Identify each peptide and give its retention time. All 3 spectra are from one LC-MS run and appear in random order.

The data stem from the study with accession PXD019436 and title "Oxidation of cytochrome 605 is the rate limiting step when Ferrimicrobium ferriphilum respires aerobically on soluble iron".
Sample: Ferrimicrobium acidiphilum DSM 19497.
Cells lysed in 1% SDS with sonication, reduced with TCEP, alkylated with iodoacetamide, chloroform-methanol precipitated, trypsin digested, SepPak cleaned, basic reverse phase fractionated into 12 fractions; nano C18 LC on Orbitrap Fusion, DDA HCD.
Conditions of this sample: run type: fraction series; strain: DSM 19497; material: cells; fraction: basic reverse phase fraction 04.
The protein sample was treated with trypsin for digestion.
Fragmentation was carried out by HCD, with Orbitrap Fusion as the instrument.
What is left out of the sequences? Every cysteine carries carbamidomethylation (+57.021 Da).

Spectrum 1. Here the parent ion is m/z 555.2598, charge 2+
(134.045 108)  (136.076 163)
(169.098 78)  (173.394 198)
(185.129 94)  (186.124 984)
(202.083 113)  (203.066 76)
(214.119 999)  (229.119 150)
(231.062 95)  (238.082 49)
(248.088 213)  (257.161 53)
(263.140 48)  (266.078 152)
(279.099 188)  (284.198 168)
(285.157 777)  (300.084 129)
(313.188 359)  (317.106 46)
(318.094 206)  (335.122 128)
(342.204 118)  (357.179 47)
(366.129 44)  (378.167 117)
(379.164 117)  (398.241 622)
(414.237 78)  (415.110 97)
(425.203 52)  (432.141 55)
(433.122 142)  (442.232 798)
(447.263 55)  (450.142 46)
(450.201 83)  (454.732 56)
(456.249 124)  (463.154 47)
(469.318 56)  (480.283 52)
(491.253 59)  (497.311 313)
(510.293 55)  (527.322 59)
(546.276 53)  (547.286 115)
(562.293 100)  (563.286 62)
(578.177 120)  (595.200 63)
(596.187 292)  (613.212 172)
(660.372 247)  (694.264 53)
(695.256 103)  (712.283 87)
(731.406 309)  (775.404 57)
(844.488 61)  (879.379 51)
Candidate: NVAIVYDSND
Confidence in the match: near certain, 99%
Assigned peaks: 214.119 b2; 186.124 a2; 285.157 b3; 398.241 b4; 497.311 b5; 596.187 y5-NH3; 660.372 b6; 248.088 y2; 318.094 y3-NH3; 279.099 int. YD; 613.212 y5; 284.198 int. VAI; 136.076 imm. Y; 433.122 y4-NH3; 335.122 y3; 378.167 int. VYD; 202.083 int. SN; 134.045 y1; 695.256 y6-NH3; 231.062 y2-NH3; 185.129 int. AI; 712.283 y6; 203.066 int. DS; 595.200 y5-H2O; 491.253 int. IVYD; 775.404 b7; 469.318 a5; 447.263 int. AIVY; 432.141 y4-H2O; 257.161 a3; 694.264 y6-H2O; 480.283 b5-NH3; 879.379 y8-NH3; 263.140 int. VY; 317.106 y3-H2O; 450.142 y4; 366.129 int. YDS
RT (min): 29.5

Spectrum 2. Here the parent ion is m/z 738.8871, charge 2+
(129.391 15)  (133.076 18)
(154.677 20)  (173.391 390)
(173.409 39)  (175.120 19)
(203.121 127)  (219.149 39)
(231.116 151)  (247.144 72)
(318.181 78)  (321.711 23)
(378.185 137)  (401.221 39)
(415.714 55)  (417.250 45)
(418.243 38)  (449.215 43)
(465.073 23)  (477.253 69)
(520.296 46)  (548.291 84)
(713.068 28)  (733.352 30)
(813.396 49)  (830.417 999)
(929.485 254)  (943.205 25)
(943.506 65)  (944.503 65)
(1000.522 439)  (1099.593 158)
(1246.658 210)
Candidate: MVFVAVPWEATAR
Confidence in the match: near certain, 99%
Assigned peaks: 830.417 y7; 1000.522 y9; 929.485 y8; 1246.658 y11; 1099.593 y10; 231.116 b2; 378.185 b3; 203.121 a2; 548.291 b5; 318.181 int. FVA; 247.144 int. VF; 477.253 b4; 415.714 y7++; 813.396 y7-NH3; 520.296 a5; 417.250 int. VFVA; 219.149 int. VF-CO; 418.243 y4; 175.120 y1
RT (min): 41.8

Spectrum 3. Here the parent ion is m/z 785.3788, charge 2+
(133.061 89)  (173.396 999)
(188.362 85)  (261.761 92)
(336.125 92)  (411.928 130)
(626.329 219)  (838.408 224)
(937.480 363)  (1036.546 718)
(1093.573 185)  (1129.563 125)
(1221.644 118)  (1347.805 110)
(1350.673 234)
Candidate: DSGRPLPDVVGQESN
Confidence in the match: near certain, 99%
Assigned peaks: 1036.546 b10; 937.480 b9; 1350.673 b13; 838.408 b8; 626.329 b6; 1093.573 b11; 1221.644 b12; 133.061 y1
RT (min): 28.2